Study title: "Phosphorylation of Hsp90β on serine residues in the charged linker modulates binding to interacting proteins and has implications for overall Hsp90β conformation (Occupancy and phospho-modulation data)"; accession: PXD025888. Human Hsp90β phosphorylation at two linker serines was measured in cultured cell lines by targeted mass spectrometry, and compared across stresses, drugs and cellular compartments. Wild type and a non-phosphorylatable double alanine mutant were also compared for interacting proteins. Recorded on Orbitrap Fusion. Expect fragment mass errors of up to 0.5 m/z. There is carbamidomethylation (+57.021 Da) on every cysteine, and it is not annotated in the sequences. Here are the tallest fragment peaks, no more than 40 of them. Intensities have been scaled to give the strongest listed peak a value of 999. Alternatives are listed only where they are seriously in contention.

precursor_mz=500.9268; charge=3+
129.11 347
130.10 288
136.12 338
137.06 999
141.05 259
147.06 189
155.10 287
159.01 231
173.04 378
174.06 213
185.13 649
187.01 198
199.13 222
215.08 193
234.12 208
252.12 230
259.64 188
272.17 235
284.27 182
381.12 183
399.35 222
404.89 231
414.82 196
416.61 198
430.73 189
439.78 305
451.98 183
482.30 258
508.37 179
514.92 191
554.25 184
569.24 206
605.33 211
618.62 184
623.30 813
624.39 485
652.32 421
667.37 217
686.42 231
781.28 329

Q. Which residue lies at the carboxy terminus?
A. Arginine [R].

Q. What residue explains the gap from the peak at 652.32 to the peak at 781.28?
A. Difference 128.96, in line with glutamate (E) (residue mass 129.04).

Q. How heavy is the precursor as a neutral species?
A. The calculation (m/z − 1.00728) × 3 returns 1499.759 Da.

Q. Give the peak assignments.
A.
y1: 185.13
y2: 272.17
y2^2: 137.06
y5: 652.32
y6: 781.28
y7^2: 439.78
y10^2: 618.62
b4: 508.37
b5: 623.30
y7-18^2: 430.73
b5-18: 605.33

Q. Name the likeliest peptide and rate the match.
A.
* R[+10.0083]VIEDPEDK[+8.0142]ESR[+10.0083]	firm, 99%

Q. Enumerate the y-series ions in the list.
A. y1, y2, y5, y6, y7 and y10.

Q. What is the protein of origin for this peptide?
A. tRNA (guanine(37)-N(1))-methyltransferase (TRMT5, Q32P41), residues 125 to 136.

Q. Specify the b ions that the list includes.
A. b4 and b5.